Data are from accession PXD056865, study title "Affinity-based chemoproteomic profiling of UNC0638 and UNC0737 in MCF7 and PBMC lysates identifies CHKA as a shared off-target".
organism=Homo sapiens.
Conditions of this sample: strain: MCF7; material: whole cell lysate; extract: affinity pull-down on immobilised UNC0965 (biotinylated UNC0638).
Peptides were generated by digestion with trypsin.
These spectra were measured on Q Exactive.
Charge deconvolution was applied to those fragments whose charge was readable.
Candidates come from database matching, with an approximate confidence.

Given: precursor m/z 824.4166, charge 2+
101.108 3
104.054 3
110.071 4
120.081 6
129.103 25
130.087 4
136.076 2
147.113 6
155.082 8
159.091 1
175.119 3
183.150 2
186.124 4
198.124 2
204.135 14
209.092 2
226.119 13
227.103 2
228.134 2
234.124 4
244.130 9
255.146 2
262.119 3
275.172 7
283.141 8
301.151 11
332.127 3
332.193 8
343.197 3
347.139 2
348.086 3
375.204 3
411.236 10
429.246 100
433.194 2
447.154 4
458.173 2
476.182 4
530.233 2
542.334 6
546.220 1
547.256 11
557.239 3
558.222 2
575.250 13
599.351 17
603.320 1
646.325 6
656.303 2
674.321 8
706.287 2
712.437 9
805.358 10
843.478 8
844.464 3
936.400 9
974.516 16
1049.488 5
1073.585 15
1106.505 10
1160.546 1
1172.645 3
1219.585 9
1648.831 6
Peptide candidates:
#1 KDCEVVMMIGLPGAGK (99%)
Modified residues: none; Formula: C70H122N18O21S3; Calculated mass: 1646.8194 Da; Precursor error: -0.5 ppm; Share of listed intensity explained: 83%; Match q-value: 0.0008; From protein: Heterogeneous nuclear ribonucleoprotein U (HNRNPU, Q00839); Protein's organism: Homo sapiens; Neutral mass: 1646.819 Da
Peak annotations: 101.108 (a1) | 104.054 (immonium M) | 129.103 (y1-H2O) | 130.087 (y1-NH3) | 147.113 (y1) | 155.082 (internal-PG) | 186.124 (y2-H2O) | 204.135 (y2) | 226.119 (b2-H2O) | 227.103 (b2-NH3) | 244.130 (b2) | 275.172 (y3) | 283.141 (internal-PGAG) | 332.127 (internal-CEV) | 332.193 (y4) | 347.139 (b3) | 348.086 (internal-DCE) | 429.246 (y5) | 433.194 (internal-MMIG) | 447.154 (internal-DCEV) | 458.173 (b4-H2O) | 476.182 (b4) | 542.334 (y6) | 547.256 (a5) | 557.239 (b5-H2O) | 558.222 (b5-NH3) | 575.250 (b5) | 599.351 (y7) | 646.325 (a6) | 656.303 (b6-H2O) | 674.321 (b6) | 712.437 (y8) | 805.358 (b7) | 843.478 (y9) | 936.400 (b8) | 974.516 (y10) | 1049.488 (b9) | 1073.585 (y11) | 1106.505 (b10) | 1172.645 (y12) | 1219.585 (b11)